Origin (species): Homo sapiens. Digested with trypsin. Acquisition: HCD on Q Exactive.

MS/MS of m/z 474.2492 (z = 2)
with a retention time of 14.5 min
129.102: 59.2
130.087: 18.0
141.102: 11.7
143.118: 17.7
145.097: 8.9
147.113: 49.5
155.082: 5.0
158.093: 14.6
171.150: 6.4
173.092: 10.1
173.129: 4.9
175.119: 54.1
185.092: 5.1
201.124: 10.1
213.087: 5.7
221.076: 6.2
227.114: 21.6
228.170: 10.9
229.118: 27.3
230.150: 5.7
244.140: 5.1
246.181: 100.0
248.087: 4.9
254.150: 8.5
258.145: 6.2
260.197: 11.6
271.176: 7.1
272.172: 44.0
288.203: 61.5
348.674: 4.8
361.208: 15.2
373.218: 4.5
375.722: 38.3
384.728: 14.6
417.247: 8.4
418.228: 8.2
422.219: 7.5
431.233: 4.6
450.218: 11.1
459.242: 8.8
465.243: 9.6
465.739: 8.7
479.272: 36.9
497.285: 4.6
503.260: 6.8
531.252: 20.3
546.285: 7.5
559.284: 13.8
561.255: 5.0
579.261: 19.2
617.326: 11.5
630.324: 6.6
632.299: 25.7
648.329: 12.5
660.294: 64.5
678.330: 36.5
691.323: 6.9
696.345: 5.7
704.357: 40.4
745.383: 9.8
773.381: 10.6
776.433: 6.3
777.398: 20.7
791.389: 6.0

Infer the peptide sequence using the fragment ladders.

A neutral mass of 946.484 Da follows from the precursor at m/z 474.2492 with charge 2+.

y ions read from the C-terminal end; the starting point is water plus a proton (19.018):
y1 175.119: +156.101 = R
y2 288.203: +113.084 = L/I
y3 417.247: +129.044 = E
y4 546.285: +129.038 = E
y5 617.326: +71.041 = A
y6 704.357: +87.031 = S
Going from the last y ion to the whole peptide (MH+): 243.13 = perhaps D + K, or R + S (order unknown)

b ions, from the N-terminus, starting at a proton (1.007):
b2 244.140: +243.133 = perhaps D + K, or R + S (order unknown)
b? 531.252: +287.112 = perhaps T + W (order unknown)
b? 660.294: +129.042 = E
b? 773.381: +113.087 = L/I
From: last b ion; to: whole peptide (MH+ - H2O); difference: 156.10 = R

Together the steps give [243.133]SAEELR, with each open stretch written as its mass. Any L could be I.

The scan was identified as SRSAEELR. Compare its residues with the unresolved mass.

243.133 = SR (calculated 243.133)
The peptide's calculated mass is 946.483 Da.

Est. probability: 99%
Annotated peaks: 175.12 -> y1 | 288.20 -> y2 | 417.25 -> y3 | 546.29 -> y4 | 617.33 -> y5 | 704.36 -> y6 | 244.14 -> b2 | 531.25 -> b5 | 660.29 -> b6 | 773.38 -> b7 | 158.09 -> y1-NH3 | 271.18 -> y2-NH3 | 422.22 -> y7-NH3++ | 227.11 -> b2-NH3 | 503.26 -> a5 | 632.30 -> a6 | 745.38 -> a7 | 465.24 -> p-H2O++ | 465.74 -> p-NH3++